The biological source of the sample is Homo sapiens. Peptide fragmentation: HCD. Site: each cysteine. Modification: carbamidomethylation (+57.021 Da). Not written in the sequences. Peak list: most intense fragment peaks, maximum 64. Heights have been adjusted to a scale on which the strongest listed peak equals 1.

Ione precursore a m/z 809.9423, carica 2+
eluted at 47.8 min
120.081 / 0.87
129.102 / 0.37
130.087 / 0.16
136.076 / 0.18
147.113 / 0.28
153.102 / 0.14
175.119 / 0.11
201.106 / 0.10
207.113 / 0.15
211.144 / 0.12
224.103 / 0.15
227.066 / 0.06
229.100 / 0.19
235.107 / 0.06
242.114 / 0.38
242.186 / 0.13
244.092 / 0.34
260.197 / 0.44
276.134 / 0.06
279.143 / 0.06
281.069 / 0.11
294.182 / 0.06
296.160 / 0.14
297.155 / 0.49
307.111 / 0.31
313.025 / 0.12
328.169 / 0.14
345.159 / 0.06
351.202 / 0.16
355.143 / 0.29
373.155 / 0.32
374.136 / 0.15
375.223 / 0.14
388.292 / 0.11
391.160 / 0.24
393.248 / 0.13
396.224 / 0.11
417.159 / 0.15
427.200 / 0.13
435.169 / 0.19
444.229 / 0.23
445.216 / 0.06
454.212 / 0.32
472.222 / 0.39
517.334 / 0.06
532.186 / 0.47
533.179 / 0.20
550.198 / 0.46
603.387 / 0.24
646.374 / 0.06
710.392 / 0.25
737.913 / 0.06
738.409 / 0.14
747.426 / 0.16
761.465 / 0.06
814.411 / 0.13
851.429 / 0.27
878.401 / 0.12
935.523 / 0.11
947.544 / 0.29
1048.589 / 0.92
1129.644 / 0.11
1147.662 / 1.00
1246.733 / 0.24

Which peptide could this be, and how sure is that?
SGPMVVTSLTEELKK 95%

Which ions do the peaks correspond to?
129.102: y1-H2O; 130.087: y1-NH3; 147.113: y1; 224.103: b3-H2O; 242.114: b3; 328.169: internal PMV; 345.159: a4; 355.143: b4-H2O; 373.155: b4; 388.292: y3; 444.229: a5; 454.212: b5-H2O; 472.222: b5; 517.334: y4; 646.374: y5; 737.913: y13²⁺; 747.426: y6; 947.544: y8; 1048.589: y9; 1129.644: y10-H2O; 1147.662: y10; 1246.733: y11